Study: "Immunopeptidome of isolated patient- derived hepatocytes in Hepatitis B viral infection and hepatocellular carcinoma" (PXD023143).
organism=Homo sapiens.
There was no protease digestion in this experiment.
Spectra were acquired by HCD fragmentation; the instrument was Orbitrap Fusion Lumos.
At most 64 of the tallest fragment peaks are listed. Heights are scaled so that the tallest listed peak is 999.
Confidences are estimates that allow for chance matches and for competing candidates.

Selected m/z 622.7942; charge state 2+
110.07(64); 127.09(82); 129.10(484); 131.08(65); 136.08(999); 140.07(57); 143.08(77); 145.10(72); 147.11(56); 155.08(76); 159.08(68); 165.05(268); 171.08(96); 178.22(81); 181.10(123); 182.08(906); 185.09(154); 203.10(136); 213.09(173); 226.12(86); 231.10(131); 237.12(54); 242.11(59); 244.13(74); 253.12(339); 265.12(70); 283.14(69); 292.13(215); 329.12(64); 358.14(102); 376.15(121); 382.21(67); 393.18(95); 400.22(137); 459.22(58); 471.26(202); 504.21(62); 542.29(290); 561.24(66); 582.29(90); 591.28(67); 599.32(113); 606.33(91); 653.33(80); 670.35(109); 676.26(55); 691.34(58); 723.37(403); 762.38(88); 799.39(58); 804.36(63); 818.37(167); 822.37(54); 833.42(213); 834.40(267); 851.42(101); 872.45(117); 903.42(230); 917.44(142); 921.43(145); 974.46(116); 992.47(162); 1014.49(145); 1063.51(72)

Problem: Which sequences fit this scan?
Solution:
* ETYQGDKVAAY	very high

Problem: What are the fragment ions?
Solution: immonium Y at 136.08; internal AA at 143.08; y1 at 182.08; a2 at 203.10; b2-H2O at 213.09; b2 at 231.10; internal TY-CO at 237.12; internal DK at 244.13; y2 at 253.12; internal TY at 265.12; internal YQ at 292.13; b3-H2O at 376.15; internal TYQ at 393.18; internal GDKV at 400.22; b4-H2O at 504.21; b5-H2O at 561.24; b6-H2O at 676.26; y7 at 723.37; b7-H2O at 804.36; b7 at 822.37; y8-H2O at 833.42; y8-NH3 at 834.40; y8 at 851.42; b8-H2O at 903.42; b8 at 921.43; b9-H2O at 974.46; b9 at 992.47; y9 at 1014.49; b10 at 1063.51